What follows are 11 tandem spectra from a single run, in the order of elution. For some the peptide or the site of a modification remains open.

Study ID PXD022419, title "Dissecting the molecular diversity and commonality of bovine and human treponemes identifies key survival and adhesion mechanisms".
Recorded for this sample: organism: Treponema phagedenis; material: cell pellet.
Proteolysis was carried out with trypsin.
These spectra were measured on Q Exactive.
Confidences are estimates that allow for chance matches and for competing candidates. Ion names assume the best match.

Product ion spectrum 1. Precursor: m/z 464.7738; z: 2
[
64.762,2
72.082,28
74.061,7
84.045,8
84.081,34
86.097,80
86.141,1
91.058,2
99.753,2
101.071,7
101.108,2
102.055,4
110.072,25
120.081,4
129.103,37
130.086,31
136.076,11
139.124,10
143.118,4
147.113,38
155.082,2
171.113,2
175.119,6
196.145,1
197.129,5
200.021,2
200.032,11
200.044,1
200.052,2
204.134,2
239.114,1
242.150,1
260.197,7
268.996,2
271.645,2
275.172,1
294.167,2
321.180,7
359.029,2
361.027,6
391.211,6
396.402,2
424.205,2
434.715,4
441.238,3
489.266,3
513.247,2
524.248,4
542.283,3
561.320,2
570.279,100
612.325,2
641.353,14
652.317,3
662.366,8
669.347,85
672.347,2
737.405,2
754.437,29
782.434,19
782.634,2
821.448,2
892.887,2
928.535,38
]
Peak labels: y1 (147.113); y2 (260.197); b2 (294.167); b3 (441.238); b4 (570.279); b5 (669.347); b6 (782.434); y1-18 (129.103); y1-17 (130.086); b3-17 (424.205); b5-17 (652.317); a4 (542.283); a5 (641.353); a6 (754.437); p (928.535); internal-HFEV (513.247); Imm-V (72.082); Imm-E-18 (84.045); Imm-K-17 (84.081); Imm-L/I (86.097); Imm-K (101.108); Imm-E (102.055); Imm-H (110.072); Imm-F (120.081)
Peptide matches:
1. RHFEVIK (moderate, 70%)
2. another sequence or form (very low, 30%)

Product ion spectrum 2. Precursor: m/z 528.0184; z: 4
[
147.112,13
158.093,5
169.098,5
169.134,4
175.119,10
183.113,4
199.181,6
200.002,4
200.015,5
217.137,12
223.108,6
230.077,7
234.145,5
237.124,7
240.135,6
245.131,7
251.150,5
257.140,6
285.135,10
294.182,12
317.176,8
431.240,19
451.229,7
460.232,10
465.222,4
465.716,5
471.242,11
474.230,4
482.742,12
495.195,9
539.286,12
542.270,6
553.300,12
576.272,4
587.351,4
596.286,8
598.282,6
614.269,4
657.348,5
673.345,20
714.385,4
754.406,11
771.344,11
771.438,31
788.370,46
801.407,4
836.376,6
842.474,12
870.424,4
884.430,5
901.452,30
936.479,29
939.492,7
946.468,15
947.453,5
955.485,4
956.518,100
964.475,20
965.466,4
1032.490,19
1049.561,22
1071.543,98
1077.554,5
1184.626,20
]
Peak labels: none
Peptide matches: no confident match

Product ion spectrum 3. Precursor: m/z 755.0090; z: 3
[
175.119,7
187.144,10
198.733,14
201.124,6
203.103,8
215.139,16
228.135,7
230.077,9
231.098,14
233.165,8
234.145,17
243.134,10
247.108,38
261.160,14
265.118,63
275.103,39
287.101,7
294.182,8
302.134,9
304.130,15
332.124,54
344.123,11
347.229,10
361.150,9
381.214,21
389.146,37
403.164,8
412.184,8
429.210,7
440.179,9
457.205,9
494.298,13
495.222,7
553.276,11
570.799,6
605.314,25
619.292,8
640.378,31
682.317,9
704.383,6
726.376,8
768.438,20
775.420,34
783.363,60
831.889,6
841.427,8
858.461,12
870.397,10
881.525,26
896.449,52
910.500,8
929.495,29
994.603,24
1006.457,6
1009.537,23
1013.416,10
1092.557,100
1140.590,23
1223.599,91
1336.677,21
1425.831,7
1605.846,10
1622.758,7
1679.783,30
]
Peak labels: none
Peptide matches: no confident match

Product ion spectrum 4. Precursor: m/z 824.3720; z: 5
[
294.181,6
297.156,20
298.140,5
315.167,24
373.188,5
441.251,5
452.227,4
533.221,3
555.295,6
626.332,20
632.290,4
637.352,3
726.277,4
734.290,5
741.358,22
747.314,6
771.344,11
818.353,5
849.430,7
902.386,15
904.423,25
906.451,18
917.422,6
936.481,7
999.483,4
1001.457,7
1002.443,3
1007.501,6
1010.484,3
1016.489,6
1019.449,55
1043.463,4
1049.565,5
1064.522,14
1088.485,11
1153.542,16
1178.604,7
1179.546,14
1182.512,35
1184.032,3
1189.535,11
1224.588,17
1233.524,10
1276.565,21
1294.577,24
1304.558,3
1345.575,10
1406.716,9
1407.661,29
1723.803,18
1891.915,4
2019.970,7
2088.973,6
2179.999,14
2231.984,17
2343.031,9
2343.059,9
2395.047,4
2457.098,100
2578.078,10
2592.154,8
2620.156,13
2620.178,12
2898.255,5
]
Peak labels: none
Peptide matches: none found
Some peaks fit a peptide that may have been co-isolated: NSIPQFC(cam)VDAVVHAPHGAHPAQC(cam)YNYYDYDANFFK, charge 5, m/z 823.97; its peaks: y2 (294.181); b3 (315.167); y3 (441.251); y4 (555.295); y5 (626.332); y6 (741.358); y7 (904.423); y8 (1019.449); y9 (1182.512); y10 (1345.575); y21 (2578.078)

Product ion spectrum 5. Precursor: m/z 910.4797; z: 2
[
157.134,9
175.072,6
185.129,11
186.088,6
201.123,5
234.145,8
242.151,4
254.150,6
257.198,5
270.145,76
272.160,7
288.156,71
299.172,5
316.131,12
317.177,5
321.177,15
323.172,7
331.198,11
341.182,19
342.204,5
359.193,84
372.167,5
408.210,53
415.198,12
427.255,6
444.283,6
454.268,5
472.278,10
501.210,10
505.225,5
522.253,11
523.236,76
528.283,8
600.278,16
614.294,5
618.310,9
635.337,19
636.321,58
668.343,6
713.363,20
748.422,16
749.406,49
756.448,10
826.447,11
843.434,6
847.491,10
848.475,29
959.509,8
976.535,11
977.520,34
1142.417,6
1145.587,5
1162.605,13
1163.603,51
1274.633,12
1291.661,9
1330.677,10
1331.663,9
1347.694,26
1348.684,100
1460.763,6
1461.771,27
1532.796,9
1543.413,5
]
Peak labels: y2 (234.145); y3 (321.177); y4 (408.210); y5 (522.253); y6 (635.337); y7 (748.422); y8 (847.491); y9 (976.535); y10 (1162.605); y12 (1347.694); y13 (1460.763); b2 (175.072); b3 (288.156); b4 (359.193); b5 (472.278); b8 (843.434); y5-17 (505.225); y6-17 (618.310); y9-17 (959.509); y10-17 (1145.587); y12-17 (1330.677); b3-18 (270.145); b4-18 (341.182); b5-18 (454.268); a4 (331.198); a5 (444.283); internal-LA-28 (157.134); internal-LA (185.129); internal-GQ (186.088); internal-SL (201.123); internal-AIG (242.151); internal-SLA-18 (254.150); internal-SLA (272.160); internal-IGQ (299.172); internal-WE (316.131); internal-EVI (342.204); internal-GQW (372.167); internal-WEV (415.198); internal-GQWE (501.210); internal-WEVI (528.283); y10 iso1 (1163.603); y13 iso1 (1461.771)
Peptide matches:
1. SSLAIGQWEVILNSSSK via the M+1 peak (high, 90%)
PTMs: none
Bond coverage: 13 of 16

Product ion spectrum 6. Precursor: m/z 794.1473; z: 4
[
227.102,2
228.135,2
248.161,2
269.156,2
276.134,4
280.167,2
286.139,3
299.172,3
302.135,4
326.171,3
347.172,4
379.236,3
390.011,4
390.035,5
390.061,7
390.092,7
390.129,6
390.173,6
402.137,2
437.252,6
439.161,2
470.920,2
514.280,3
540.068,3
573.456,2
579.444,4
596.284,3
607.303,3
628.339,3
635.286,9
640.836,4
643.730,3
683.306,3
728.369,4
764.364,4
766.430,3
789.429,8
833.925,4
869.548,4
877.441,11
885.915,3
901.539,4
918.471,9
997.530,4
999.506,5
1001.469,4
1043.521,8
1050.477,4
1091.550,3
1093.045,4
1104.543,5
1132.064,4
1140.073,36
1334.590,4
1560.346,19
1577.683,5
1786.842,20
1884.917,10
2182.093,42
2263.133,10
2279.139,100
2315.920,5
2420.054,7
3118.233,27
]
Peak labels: none
Peptide matches: unidentified

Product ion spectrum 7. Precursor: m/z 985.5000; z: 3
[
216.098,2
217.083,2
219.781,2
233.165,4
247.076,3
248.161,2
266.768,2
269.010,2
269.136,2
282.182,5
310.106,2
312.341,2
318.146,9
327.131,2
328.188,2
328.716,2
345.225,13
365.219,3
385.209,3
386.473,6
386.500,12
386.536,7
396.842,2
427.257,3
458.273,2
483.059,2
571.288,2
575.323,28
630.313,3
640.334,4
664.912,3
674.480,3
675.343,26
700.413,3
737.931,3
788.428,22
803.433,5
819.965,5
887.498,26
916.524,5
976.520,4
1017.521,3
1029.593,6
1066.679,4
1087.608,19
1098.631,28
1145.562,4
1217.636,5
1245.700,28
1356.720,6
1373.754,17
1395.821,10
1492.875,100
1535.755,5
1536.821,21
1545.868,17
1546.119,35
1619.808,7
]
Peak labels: none
Peptide matches: unknown

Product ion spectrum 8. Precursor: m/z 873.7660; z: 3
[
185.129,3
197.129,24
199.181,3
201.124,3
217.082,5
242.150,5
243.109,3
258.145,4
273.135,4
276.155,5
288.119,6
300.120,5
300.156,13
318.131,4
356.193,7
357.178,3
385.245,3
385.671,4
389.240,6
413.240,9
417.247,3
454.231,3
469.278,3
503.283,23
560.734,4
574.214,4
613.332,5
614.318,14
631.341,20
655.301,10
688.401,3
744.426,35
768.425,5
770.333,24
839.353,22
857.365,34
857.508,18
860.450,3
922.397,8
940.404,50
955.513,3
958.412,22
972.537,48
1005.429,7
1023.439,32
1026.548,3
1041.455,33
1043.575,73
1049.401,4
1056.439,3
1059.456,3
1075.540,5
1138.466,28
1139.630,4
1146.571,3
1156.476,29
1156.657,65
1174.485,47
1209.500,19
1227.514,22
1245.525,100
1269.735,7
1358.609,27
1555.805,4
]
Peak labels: none
Peptide matches: not identified

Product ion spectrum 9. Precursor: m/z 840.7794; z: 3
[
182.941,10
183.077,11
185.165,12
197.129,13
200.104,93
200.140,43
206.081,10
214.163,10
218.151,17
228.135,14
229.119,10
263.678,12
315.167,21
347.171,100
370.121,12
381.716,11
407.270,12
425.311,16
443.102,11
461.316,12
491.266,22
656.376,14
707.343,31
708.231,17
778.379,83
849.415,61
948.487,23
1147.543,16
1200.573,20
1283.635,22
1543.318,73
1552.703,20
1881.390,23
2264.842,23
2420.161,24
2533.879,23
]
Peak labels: none
Peptide matches: none found

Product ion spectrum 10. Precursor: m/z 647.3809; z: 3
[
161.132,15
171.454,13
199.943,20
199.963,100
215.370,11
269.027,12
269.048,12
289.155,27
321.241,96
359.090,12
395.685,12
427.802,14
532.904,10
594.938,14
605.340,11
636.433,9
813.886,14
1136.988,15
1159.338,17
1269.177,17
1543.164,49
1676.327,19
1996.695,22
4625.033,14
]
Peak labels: none
Peptide matches: none found

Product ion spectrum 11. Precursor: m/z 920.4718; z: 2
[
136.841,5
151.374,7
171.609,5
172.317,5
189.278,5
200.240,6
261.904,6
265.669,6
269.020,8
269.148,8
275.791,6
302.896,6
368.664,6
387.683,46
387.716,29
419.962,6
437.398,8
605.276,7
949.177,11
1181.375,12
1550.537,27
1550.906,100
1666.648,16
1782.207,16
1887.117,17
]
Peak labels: none
Peptide matches: unknown